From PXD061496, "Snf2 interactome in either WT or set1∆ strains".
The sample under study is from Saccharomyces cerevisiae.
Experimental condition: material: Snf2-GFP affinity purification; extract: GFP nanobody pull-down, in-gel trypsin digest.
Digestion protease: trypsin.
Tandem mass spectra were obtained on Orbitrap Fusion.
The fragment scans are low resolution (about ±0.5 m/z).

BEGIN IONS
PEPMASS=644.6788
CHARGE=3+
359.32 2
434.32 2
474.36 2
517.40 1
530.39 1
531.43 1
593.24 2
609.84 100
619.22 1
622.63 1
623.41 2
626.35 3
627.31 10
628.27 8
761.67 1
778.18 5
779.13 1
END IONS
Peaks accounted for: 627.31 = b5
Possible peptides:
* [Carbamidomethyl]-QKISLMDVELQDARTK - outside chance, 20%
* QKISLM[Carbamidomethyl]DVELQDARTK - outside chance, 5%
* another sequence or form - favoured, 75%
Precursor neutral mass: 1931.015 Da